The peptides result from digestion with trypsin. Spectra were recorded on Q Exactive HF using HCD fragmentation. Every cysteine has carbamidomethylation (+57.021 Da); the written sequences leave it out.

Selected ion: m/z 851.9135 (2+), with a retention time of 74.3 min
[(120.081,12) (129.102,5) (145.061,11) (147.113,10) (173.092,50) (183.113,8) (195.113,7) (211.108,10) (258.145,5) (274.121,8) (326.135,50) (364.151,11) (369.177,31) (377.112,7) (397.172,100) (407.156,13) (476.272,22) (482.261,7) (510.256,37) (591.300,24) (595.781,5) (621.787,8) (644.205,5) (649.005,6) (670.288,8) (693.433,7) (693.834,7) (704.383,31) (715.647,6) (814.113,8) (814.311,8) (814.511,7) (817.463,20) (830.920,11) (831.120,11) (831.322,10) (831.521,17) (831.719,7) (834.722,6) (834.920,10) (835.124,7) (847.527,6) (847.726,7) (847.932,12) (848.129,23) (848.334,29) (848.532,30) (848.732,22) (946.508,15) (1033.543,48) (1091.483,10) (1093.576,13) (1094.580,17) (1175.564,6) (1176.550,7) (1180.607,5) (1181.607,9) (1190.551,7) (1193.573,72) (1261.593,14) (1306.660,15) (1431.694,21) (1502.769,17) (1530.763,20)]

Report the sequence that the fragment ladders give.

For the precursor at m/z 851.9135 in charge state 2+, the neutral mass is 1701.812 Da.

The y ions, taken from the C-terminus, build up from water plus a proton (19.018):
y1 147.113: +128.095 = K
y 476.272: +329.159 = a gap, not read here
y 591.300: +115.028 = D
y 704.383: +113.083 = L/I
y 817.463: +113.080 = L/I
y 946.508: +129.045 = E
y 1033.543: +87.035 = S
y 1193.573: +160.030 = C(+57.02)
y 1306.660: +113.087 = L/I
Remaining mass between the last y ion and MH+: 396.16 = a gap, not read here

From a start of one proton (1.007), the b ions read from the N-terminal end:
b 211.108: +210.101 = a gap, not read here
b 326.135: +115.027 = D
b 397.172: +71.037 = A
b 510.256: +113.084 = L/I
b 670.288: +160.032 = C(+57.02)

Combined: {210.101}DALCSELLD{329.159}K. These steps give only the mass of each gap. Leu and Ile weigh the same, so both are written L.

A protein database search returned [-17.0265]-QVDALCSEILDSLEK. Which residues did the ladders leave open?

The gap of 210.101 is [-17.0265]-QV, calculated 210.100.
The gap of 329.159 is SLE, calculated 329.159.
Whole peptide: calculated 1701.813 Da, measured 1701.812.

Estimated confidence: 0.99
Assignments: 129.102 is y1-H2O | 147.113 is y1 | 183.113 is a2 | 211.108 is b2 | 258.145 is y2-H2O | 274.121 is LC internal | 326.135 is b3 | 369.177 is a4 | 377.112 is CSE internal | 397.172 is b4 | 476.272 is y4 | 482.261 is a5 | 510.256 is b5 | 591.300 is y5 | 670.288 is b6 | 704.383 is y6 | 817.463 is y7 | 946.508 is y8 | 1033.543 is y9 | 1175.564 is y10-H2O | 1176.550 is y10-NH3 | 1193.573 is y10 | 1306.660 is y11